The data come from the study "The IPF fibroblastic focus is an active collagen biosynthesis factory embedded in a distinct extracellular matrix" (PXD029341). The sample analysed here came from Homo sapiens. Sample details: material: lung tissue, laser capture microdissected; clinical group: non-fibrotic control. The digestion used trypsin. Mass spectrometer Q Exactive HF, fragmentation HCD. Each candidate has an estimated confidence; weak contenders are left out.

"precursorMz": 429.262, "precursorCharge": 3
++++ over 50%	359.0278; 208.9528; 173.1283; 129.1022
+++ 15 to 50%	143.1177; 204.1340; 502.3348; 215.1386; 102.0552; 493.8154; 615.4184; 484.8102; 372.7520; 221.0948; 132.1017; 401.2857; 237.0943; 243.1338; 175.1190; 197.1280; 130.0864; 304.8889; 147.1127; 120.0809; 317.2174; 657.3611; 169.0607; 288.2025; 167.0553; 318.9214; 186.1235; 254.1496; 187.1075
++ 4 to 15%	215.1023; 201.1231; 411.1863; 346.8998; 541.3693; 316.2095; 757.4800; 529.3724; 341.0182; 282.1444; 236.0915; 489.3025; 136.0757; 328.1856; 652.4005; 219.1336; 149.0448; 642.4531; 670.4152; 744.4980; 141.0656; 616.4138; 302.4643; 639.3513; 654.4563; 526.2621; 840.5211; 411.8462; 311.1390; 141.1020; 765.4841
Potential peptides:
#1 EGLELLK(+14.02)TAIGK - 90%
Modifications: methylation on K7
Chemical formula: C58H104N14O18
Monoisotopic mass: 1284.7653 Da
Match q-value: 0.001
Source protein: Alpha-enolase (ENO1, P06733)
Location: 222-233
Organism: Homo sapiens
Ions assigned: 102.0552 is a1 | 129.1022 is y1-H2O | 130.0864 is y1-NH3 | 147.1127 is y1 | 169.0607 is b2-H2O | 186.1235 is y2-H2O | 187.1075 is y2-NH3 | 204.1340 is y2 | 282.1444 is b3-H2O | 316.2095 is y6^2+ | 317.2174 is y3 | 372.7520 is y7^2+ | 411.1863 is b4-H2O | 484.8102 is y9-H2O^2+ | 489.3025 is y5 | 493.8154 is y9^2+ | 744.4980 is y7